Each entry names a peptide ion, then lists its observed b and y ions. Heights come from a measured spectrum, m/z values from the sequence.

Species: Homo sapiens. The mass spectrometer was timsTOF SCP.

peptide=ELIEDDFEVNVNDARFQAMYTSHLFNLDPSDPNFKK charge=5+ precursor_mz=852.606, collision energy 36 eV
[243.134, 533] b2, [317.190, 999] y5^2, [356.218, 363] b3
[466.745, 725] y8^2, [600.288, 592] b5, [633.372, 577] y5
[715.314, 710] b6, [748.399, 392] y6, [835.431, 274] y7
[862.383, 614] b7, [932.484, 437] y8, [1160.595, 466] y10
[1204.537, 414] b10

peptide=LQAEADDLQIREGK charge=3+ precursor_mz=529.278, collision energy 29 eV
[242.150, 601] b2, [313.187, 579] b3, [422.256, 999] y7^2
[442.230, 331] b4, [479.769, 469] y8^2, [489.278, 536] y4
[602.362, 607] y5, [637.323, 591] y11^2, [672.841, 524] y12^2
[730.421, 447] y6, [736.871, 458] y13^2, [843.505, 568] y7
[856.405, 292] b8, [958.532, 386] y8, [1073.559, 309] y9
[1144.596, 177] y10, [1273.638, 110] y11

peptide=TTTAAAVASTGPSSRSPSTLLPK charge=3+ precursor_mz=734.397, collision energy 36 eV
[244.166, 509] y2, [304.150, 684] b3, [357.250, 286] y3
[375.187, 441] b4, [446.225, 315] b5, [470.334, 257] y4
[517.262, 301] b6, [616.330, 437] b7, [663.872, 524] y13^2
[687.367, 271] b8, [714.396, 490] y14^2, [757.912, 320] y15^2
[772.389, 407] b17^2, [774.399, 271] b9, [793.431, 999] y16^2
[842.965, 446] y17^2, [875.447, 175] b10, [878.484, 539] y18^2
[914.002, 281] y19^2, [949.521, 267] y20^2, [1000.045, 310] y21^2
[1028.039, 267] b22^2

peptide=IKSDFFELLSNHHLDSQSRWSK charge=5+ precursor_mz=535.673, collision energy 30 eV
[434.216, 324] b7^2, [439.728, 438] y7^2, [444.245, 420] b4
[553.783, 607] y9^2, [576.325, 342] y4, [591.314, 397] b5
[622.313, 561] y10^2, [663.357, 255] y5, [690.842, 502] y11^2
[738.382, 310] b6, [747.863, 931] y12^2, [791.379, 634] y13^2
[847.922, 999] y14^2, [867.425, 265] b7, [878.448, 292] y7
[904.464, 379] y15^2, [968.985, 538] y16^2, [993.475, 169] y8
[1106.559, 406] y9

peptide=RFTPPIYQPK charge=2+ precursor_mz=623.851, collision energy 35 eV
[244.166, 608] y2, [304.177, 594] b2, [372.224, 346] y3
[405.224, 435] b3, [502.277, 331] b4, [535.287, 346] y4
[599.330, 381] b5, [712.414, 999] b6, [745.424, 406] y6
[842.477, 307] y7, [875.477, 554] b7, [1003.536, 549] b8

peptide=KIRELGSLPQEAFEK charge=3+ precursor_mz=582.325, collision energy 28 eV
[392.737, 575] b7^2, [424.711, 657] y7^2, [449.279, 999] b8^2
[481.253, 705] y8^2, [623.304, 424] y5, [626.356, 540] b11^2
[640.414, 171] b5, [697.436, 287] b6, [751.362, 575] y6
[784.468, 650] b7, [848.415, 294] y7, [897.552, 527] b8

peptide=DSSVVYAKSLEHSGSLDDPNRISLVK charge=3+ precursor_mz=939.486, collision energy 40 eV
[290.098, 744] b3, [389.167, 305] b4, [463.793, 372] y8^2
[488.235, 358] b5, [521.306, 582] y9^2, [651.298, 461] b6
[722.336, 403] b7, [774.370, 322] b15^2, [819.434, 833] y15^2
[883.955, 300] y16^2, [926.578, 157] y8, [940.497, 999] y17^2
[984.013, 502] y18^2, [1041.605, 390] y9, [1048.061, 220] y19^2
[1083.579, 452] y20^2, [1165.111, 282] y21^2, [1214.645, 282] y22^2

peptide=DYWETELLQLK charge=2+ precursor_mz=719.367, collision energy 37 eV
[260.197, 512] y2, [388.255, 542] y3, [465.177, 999] b3
[501.340, 431] y4, [594.219, 375] b4, [614.424, 659] y5
[743.466, 365] y6, [824.310, 259] b6, [844.514, 259] y7
[973.556, 563] y8, [1159.636, 46] y9

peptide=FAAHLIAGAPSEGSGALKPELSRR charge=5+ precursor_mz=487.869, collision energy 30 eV
[362.711, 353] b7^2, [379.219, 652] y6^2, [427.209, 999] b4
[443.267, 877] y7^2, [499.809, 914] y8^2, [531.336, 664] y4
[540.293, 420] b5, [563.838, 688] y10^2, [607.354, 652] y11^2
[635.865, 981] y12^2, [653.377, 420] b6, [660.379, 627] y5
[700.386, 414] y13^2, [724.414, 591] b7, [743.902, 767] y14^2
[757.432, 360] y6, [781.436, 475] b8, [792.429, 591] y15^2
[885.526, 372] y7, [998.611, 244] y8